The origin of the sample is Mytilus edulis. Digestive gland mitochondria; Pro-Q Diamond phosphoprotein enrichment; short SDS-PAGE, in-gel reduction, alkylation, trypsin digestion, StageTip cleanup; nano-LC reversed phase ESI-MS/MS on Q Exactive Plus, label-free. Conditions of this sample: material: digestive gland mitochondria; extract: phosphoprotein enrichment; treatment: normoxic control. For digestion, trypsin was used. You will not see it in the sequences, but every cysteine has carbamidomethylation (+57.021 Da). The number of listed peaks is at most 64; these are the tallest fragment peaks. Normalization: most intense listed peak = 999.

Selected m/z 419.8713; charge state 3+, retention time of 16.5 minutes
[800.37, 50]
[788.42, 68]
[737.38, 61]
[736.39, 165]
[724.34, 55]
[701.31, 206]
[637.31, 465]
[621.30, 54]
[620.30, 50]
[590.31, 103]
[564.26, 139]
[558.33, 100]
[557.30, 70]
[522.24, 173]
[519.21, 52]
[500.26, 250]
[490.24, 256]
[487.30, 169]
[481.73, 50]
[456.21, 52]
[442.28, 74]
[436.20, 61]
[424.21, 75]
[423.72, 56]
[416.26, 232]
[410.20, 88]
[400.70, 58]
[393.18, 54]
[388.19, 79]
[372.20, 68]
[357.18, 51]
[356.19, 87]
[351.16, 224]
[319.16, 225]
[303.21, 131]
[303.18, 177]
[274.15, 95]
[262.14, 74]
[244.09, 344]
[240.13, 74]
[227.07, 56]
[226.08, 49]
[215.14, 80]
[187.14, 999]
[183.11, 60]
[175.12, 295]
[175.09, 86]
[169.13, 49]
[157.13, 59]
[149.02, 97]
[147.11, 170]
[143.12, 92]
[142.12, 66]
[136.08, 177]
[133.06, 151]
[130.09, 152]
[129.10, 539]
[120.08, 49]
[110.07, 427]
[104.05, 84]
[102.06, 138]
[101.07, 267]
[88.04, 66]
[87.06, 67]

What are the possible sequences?
TLDQVHQNM[Oxidation]R
Estimated probability: 99%

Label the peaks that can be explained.
187.14 [a2]; 637.31 [y5-CH4SO]; 110.07 [H immonium]; 175.12 [y1]; 101.07 [Q immonium]; 490.24 [y8-CH4SO++]; 500.26 [y4-CH4SO]; 319.16 [y5-CH4SO++]; 351.16 [y5++]; 701.31 [y5]; 522.24 [y8++]; 736.39 [y6-CH4SO]; 564.26 [y4]; 104.05 [M immonium]; 215.14 [b2]; 372.20 [y3-CH4SO]; 87.06 [N immonium]; 88.04 [D immonium]; 436.20 [y3]; 400.70 [y6++]; 456.21 [y7-NH3++]; 357.18 [internal LDQ]; 800.37 [y6]

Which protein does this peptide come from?
RGS (MEDL_56606, A0A8S3UP91), residues 411 to 420.

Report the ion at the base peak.
mz=187.14; ion=a2; description=the first 2 residues (TL), charge 1+, minus CO